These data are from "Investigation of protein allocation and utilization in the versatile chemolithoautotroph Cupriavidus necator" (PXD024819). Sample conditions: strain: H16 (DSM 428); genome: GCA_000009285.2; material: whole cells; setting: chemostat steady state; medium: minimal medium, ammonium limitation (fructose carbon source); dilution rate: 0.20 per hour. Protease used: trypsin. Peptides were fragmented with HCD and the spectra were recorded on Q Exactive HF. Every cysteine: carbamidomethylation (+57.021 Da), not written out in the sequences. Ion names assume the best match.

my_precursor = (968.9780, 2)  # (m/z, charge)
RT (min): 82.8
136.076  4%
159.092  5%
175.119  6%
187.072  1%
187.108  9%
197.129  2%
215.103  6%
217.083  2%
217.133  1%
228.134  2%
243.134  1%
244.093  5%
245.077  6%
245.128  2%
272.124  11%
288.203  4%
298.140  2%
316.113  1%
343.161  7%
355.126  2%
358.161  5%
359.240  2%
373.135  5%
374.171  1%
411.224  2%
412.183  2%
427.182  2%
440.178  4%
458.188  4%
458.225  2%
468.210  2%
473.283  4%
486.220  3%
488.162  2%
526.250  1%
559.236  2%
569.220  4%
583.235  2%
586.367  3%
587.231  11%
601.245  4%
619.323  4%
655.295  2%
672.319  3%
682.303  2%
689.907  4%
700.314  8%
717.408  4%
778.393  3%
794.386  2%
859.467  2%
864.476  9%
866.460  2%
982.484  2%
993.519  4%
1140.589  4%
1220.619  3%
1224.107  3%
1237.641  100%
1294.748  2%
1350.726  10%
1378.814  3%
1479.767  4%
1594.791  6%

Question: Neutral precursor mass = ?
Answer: 1935.941 Da. Working: subtract the proton mass 1.00728 from the m/z, then multiply by 2.

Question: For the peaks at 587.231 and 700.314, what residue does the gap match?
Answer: The gap equals 113.083 and corresponds to leucine or isoleucine (L/I), which has a residue mass of 113.084.

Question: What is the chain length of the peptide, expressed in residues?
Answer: A total of 17 residues.

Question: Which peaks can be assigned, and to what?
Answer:
175.119  y1 +R
288.203  y2 +L
359.240  y3 +A
473.283  y4 +N
586.367  y5 +L
717.408  y6 +M
864.476  y7 +F
993.519  y8 +E
1140.589  y9 +F
1237.641  y10 +P
619.323  y10^2
1350.726  y11 +L
1479.767  y12 +E
1594.791  y13 +D
215.103  b2 +DV
272.124  b3 +G
343.161  b4 +A
458.188  b5 +D
587.231  b6 +E
700.314  b7 +L
1220.619  y10-NH3
440.178  b5-H2O
569.220  b6-H2O
682.303  b7-H2O
187.108  a2
559.236  a6
672.319  a7
187.072  int(AD)
217.083  int(DE-CO)
217.133  int(PF-CO)
228.134  int(LN)
243.134  int(EL)
244.093  int(GAD)
245.077  int(DE)
245.128  int(PF)
316.113  int(ADE)
358.161  int(DEL)
373.135  int(GADE)
374.171  int(PFE)

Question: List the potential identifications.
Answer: {"DVGADELPFEFMLNALR": 0.99}

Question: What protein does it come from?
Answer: Heme chaperone HemW (E6A55_04795, A0AAE6DG06), residues 333 to 349; the same sequence is also encoded elsewhere (other genes: 1).